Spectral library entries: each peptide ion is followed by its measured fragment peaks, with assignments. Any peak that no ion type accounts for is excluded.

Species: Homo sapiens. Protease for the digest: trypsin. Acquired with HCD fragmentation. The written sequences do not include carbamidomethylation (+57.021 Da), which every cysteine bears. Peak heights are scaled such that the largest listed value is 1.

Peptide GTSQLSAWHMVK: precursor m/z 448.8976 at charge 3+
110.072 (0.184) "H immonium"
129.103 (0.256) "y1-H2O"
130.087 (0.231) "y1-NH3"
131.082 (0.635) "a2"
141.066 (0.204) "b2-H2O"
147.114 (0.400) "y1"
159.077 (0.450) "b2"
159.092 (0.359) "W immonium"
216.099 (1.000) "internal-SQ"
228.099 (0.128) "b3-H2O"
246.182 (0.163) "y2"
269.108 (0.206) "internal-HM"
350.685 (0.156) "y5^2"
377.224 (0.298) "y3"
429.720 (0.459) "y7^2"
486.262 (0.357) "y8^2"
514.284 (0.493) "y4"
541.288 (0.195) "y9-H2O^2"
541.781 (0.405) "y9-NH3^2"
700.362 (0.407) "y5"
771.399 (0.396) "y6"
858.432 (0.813) "y7"
971.517 (0.394) "y8"
How sure: high, 99%

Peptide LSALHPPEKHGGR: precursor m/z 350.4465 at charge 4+
110.072 (0.262) "H immonium"
131.082 (0.063) "internal-SA-CO"
159.077 (0.076) "internal-SA"
173.129 (0.112) "a2"
201.124 (0.120) "b2"
213.615 (0.297) "y4^2"
244.165 (0.087) "a3"
251.151 (0.037) "internal-LH"
277.662 (0.064) "y5^2"
289.164 (0.195) "y3"
293.160 (0.059) "y8^3"
322.190 (0.030) "internal-ALH"
338.847 (0.171) "y9^3"
376.542 (0.031) "y10^3"
390.711 (0.144) "y7^2"
400.222 (0.249) "y11^3"
409.220 (0.140) "internal-SALH"
426.223 (0.093) "y4"
429.232 (0.967) "y12^3"
439.238 (1.000) "y8^2"
507.768 (0.175) "y9^2"
564.306 (0.068) "y10^2"
How sure: high, 99%

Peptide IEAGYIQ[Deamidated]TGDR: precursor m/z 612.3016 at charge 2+
136.077 (0.254) "Y immonium"
158.093 (0.033) "y1-NH3"
175.120 (0.328) "y1"
215.141 (0.761) "a2"
243.136 (0.594) "b2"
258.110 (0.033) "internal-EAG"
292.131 (0.109) "internal-AGY"
314.174 (0.050) "b3"
330.143 (0.030) "y3-NH3"
347.169 (0.071) "y3"
421.175 (0.056) "internal-EAGY"
431.192 (0.054) "y4-NH3"
448.218 (0.342) "y4"
506.266 (0.044) "a5"
534.259 (0.028) "b5"
559.252 (0.134) "y5-H2O"
577.262 (0.327) "y5"
690.347 (0.541) "y6"
853.410 (0.157) "y7"
910.434 (0.355) "y8"
963.452 (0.058) "y9-H2O"
981.471 (1.000) "y9"
1092.504 (0.040) "y10-H2O"
1110.518 (0.125) "y10"
How sure: high, 99%

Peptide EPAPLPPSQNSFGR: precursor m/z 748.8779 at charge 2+
141.102 (0.038) "internal-PA-CO"
169.097 (0.066) "internal-PA"
183.149 (0.149) "internal-PL-CO"
185.092 (0.018) "internal-PS"
199.108 (0.021) "a2"
209.092 (0.028) "b2-H2O"
211.144 (0.034) "internal-PL"
227.102 (0.025) "b2"
232.140 (0.017) "y2"
280.129 (0.038) "b3-H2O"
282.182 (0.019) "internal-APL"
298.140 (0.015) "b3"
377.182 (0.241) "b4-H2O"
379.210 (0.019) "y3"
446.717 (0.019) "y8^2"
466.241 (0.030) "y4"
480.283 (0.024) "a5"
490.265 (0.031) "b5-H2O"
495.244 (0.175) "y9^2"
508.278 (0.013) "b5"
524.248 (0.011) "internal-PPSQN"
580.284 (0.036) "y5"
708.343 (0.039) "y6"
795.374 (0.082) "y7"
892.428 (0.201) "y8"
971.464 (0.044) "y9-H2O"
972.459 (0.073) "y9-NH3"
989.480 (1.000) "y9"
1102.565 (0.023) "y10"
1199.617 (0.105) "y11"
1270.660 (0.021) "y12"
How sure: high, 99%